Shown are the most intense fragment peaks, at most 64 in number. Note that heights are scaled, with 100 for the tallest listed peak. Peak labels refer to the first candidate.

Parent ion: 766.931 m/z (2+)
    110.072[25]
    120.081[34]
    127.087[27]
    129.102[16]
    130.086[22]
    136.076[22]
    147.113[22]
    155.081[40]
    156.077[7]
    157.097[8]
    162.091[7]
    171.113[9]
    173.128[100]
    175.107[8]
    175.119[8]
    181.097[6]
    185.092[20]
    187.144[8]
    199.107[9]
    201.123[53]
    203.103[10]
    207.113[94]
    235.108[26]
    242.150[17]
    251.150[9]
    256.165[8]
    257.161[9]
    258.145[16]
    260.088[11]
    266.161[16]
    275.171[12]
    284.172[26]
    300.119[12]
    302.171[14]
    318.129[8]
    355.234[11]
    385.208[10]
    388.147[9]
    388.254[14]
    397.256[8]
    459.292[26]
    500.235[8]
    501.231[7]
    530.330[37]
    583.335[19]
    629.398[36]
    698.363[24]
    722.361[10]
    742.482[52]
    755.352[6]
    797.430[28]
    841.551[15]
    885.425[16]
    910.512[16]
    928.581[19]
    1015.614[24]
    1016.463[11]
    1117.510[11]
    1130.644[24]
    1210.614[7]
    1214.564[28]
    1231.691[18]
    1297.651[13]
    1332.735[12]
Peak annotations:
147.113  y(1)
275.171  y(2)
388.254  y(3)
459.292  y(4)
530.330  y(5)
629.398  y(6)
742.482  y(7)
841.551  y(8)
928.581  y(9)
1015.614  y(10)
1130.644  y(11)
1231.691  y(12)
1332.735  y(13)
201.123  b(2)
302.171  b(3)
129.102  y(1)-H2O
130.086  y(1)-NH3
257.161  y(2)-H2O
258.145  y(2)-NH3
385.208  b(4)-H2O
500.235  b(5)-H2O
173.128  a(2)
171.113  int(VA)
175.107  int(TT-CO)
185.092  int(TT-H2O)
203.103  int(TT)
242.150  int(LQ)
256.165  int(AAL)
300.119  int(TTD-H2O)
318.129  int(TTD)
355.234  int(IVAA)
Proposed sequence: SLTTDSSVIVAALQK
Match probability: 99%
Modified residues: none
Calculated monoisotopic mass: 1531.8457 Da
Explained intensity: 53%
Backbone bonds with an ion: 13 of 14
Source protein: Small RNA binding exonuclease protection factor La (ssb, A0A8C4IQ95)
Position in protein: 58-72
Species: Dicentrarchus labrax
Neutral mass: 1531.847 Da

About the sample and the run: Organism(s): Dicentrarchus labrax. Experimental condition: material: liver; time: 85 days of feeding. The peptides come from proteins digested with trypsin. MS instrument: Q Exactive.